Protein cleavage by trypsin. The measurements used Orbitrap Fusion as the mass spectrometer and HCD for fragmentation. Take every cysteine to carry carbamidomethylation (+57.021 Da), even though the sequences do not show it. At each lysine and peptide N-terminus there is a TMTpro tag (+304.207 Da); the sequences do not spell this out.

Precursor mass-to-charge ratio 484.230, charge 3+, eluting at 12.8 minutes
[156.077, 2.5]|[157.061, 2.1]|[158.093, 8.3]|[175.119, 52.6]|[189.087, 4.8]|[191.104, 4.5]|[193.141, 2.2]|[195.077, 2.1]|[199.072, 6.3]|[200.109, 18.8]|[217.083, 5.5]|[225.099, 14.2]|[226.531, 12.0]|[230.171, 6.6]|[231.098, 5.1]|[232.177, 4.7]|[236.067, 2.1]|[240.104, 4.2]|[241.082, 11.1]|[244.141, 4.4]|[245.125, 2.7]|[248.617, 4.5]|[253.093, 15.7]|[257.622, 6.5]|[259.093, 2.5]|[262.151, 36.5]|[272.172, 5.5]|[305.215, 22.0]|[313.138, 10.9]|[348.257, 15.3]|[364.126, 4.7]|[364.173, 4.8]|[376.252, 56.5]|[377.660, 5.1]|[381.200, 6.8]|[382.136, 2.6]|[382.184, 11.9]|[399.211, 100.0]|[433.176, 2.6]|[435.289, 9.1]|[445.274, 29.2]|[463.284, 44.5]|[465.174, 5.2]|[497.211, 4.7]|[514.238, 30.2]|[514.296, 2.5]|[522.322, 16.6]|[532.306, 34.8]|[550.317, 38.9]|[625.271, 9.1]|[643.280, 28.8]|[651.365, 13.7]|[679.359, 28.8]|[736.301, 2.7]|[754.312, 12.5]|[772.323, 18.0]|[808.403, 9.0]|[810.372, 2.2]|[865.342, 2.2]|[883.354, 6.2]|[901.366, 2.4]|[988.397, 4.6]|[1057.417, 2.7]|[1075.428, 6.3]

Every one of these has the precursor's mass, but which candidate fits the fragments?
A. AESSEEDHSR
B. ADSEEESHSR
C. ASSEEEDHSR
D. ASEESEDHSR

C (ASSEEEDHSR). Matching the b and y ions to the spectrum gives 12 for A, 6 for B, 16 for C and 12 for D.

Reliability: high, 99%
Marked peaks: 158.093 = y1-NH3; 175.119 = y1; 189.087 = int. SE-CO; 191.104 = y3-H2O^2+; 199.072 = int. SE-H2O; 200.109 = y3^2+; 217.083 = int. SE; 225.099 = int. HS; 231.098 = int. EE-CO; 241.082 = int. EE-H2O; 244.141 = y2-H2O; 245.125 = y2-NH3; 248.617 = y4-H2O^2+; 253.093 = int. DH; 257.622 = y4^2+; 259.093 = int. EE; 262.151 = y2; 305.215 = whole tag; 313.138 = y5-H2O^2+; 348.257 = a1; 364.126 = int. EDH-H2O; 376.252 = b1; 377.660 = y6-H2O^2+; 381.200 = y3-H2O; 382.136 = int. EDH; 382.184 = y3-NH3; 399.211 = y3; 435.289 = a2; 445.274 = b2-H2O; 463.284 = b2; 497.211 = y4-NH3; 514.238 = y4; 522.322 = a3; 532.306 = b3-H2O; 550.317 = b3; 625.271 = y5-H2O; 643.280 = y5; 651.365 = a4; 679.359 = b4; 754.312 = y6-H2O; 772.323 = y6; 808.403 = b5; 883.354 = y7-H2O; 901.366 = y7; 988.397 = y8; 1057.417 = y9-H2O; 1075.428 = y9